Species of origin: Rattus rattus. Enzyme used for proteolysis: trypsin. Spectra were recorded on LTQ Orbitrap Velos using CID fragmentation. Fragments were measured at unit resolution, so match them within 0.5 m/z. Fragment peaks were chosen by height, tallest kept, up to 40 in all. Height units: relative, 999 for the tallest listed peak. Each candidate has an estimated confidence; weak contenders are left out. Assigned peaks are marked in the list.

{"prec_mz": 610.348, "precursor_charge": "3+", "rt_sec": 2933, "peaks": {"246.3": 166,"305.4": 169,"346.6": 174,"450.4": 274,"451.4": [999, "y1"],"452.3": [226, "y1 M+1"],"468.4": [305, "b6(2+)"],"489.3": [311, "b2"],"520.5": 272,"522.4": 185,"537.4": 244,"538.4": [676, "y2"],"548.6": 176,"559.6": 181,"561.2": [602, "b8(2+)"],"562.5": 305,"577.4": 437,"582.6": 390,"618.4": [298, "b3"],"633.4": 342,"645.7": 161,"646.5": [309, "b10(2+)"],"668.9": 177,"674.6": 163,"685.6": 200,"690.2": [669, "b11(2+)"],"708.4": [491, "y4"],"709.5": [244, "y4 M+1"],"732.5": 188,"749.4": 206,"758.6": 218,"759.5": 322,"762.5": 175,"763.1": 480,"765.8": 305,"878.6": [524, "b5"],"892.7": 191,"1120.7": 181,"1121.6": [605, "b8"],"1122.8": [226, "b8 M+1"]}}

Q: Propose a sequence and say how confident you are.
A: [+304.2054]-AIEM[+15.9949]LGGELGSK[+304.2054] (confident)

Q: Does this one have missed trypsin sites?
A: Missed cleavages: none.

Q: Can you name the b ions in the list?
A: b2, b3, b5, b6, b8, b10 and b11.

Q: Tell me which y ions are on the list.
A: y1, y2 and y4.

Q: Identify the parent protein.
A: Fumarate hydratase, mitochondrial (Fh, P14408, Rattus norvegicus), residues 158 to 169.